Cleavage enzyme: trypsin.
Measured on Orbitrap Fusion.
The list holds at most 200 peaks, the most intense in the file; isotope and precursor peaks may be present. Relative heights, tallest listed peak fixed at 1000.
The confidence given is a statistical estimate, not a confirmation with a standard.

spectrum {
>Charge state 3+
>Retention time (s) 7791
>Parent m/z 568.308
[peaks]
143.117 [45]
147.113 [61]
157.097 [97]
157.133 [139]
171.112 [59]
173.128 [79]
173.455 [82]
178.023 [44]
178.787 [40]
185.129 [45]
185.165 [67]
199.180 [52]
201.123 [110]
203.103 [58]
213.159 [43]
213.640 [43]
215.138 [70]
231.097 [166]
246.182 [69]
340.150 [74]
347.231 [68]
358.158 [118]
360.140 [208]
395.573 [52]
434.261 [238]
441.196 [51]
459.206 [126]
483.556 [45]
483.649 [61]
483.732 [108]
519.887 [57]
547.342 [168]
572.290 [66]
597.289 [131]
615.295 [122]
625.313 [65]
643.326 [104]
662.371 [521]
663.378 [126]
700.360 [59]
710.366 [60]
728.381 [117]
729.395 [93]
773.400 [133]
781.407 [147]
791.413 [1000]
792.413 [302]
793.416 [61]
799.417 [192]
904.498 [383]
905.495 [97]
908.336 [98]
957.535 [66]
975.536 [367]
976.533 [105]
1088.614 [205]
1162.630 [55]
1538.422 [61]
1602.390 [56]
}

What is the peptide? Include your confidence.
GVTEEVLAIEDLSTVK
Confidence in the match: firm, 99%
Close rivals: none

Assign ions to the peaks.
- y7, 791.41
- y6, 662.37
- y8, 904.50
- y9, 975.54
- y7 iso1, 792.41
- y4, 434.26
- int(TEE), 360.14
- y10, 1088.61
- b8, 799.42
- y5, 547.34
- int(TE), 231.10
- b8-H2O, 781.41
- int(LA-CO), 157.13
- y7-H2O, 773.40
- b6-H2O, 597.29
- int(VTEE), 459.21
- y6 iso1, 663.38
- b6, 615.30
- int(EEV), 358.16
- b7, 728.38
- int(VT), 201.12
- y9 iso1, 976.53
- b2, 157.10
- y8 iso1, 905.50
- int(VT-CO), 173.13
- int(EEV-H2O), 340.15
- y2, 246.18
- y3, 347.23
- int(VL-CO), 185.17
- y7 iso2, 793.42
- y1, 147.11
- b7-H2O, 710.37
- int(TE-CO), 203.10
- int(LA), 185.13
- int(VL), 213.16

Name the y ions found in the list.
y1, y2, y3, y4, y5, y6, y7, y8, y9 and y10.

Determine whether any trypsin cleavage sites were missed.
Missed sites: 0.